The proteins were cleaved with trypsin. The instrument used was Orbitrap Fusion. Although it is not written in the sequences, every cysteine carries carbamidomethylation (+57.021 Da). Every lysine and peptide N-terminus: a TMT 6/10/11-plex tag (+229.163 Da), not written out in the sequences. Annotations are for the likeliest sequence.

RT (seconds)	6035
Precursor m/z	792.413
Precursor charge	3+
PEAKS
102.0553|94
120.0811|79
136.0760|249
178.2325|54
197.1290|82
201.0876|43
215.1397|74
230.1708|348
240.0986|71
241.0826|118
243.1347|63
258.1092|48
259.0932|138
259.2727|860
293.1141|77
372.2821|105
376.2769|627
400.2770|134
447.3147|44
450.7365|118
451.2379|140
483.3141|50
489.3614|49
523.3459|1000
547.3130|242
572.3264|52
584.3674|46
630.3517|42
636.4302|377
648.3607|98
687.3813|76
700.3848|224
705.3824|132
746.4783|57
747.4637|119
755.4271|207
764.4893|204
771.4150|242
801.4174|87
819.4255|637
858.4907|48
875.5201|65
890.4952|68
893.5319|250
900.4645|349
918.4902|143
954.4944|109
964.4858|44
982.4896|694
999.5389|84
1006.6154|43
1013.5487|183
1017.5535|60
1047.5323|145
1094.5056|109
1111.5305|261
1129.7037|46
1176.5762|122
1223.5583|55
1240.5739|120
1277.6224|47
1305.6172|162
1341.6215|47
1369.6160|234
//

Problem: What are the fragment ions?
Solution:
* 376.2769 = y1 +K
* 523.3459 = y2 +F
* 636.4302 = y3 +L
* 764.4893 = y4 +Q
* 893.5319 = y5 +E
* 1006.6154 = y6 +I
* 400.2770 = b2 +GI
* 547.3130 = b3 +M(ox)
* 648.3607 = b4 +T
* 705.3824 = b5 +G
* 819.4255 = b6 +N
* 982.4896 = b7 +Y
* 1111.5305 = b8 +E
* 1240.5739 = b9 +E
* 1369.6160 = b10 +E
* 746.4783 = y4-H2O
* 747.4637 = y4-NH3
* 875.5201 = y5-H2O
* 483.3141 = b3-CH4SO
* 630.3517 = b4-H2O
* 755.4271 = b6-CH4SO
* 801.4174 = b6-H2O
* 918.4902 = b7-CH4SO
* 964.4858 = b7-H2O
* 1047.5323 = b8-CH4SO
* 1094.5056 = b8-NH3
* 1176.5762 = b9-CH4SO
* 1223.5583 = b9-NH3
* 1305.6172 = b10-CH4SO
* 372.2821 = a2
* 954.4944 = a7
* 1341.6215 = a10
* 215.1397 = int. EI-CO
* 240.0986 = int. EQ-H2O
* 241.0826 = int. EE-H2O
* 243.1347 = int. EI
* 258.1092 = int. EQ
* 259.0932 = int. EE
* 293.1141 = int. YE
* 102.0553 = E immonium
* 120.0811 = F immonium
* 136.0760 = Y immonium
* 230.1708 = whole tag

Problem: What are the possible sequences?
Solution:
#1 GIM(ox)TGNYEEEIEQLFK	secure, 99%

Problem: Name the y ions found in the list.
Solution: y1, y2, y3, y4, y5 and y6.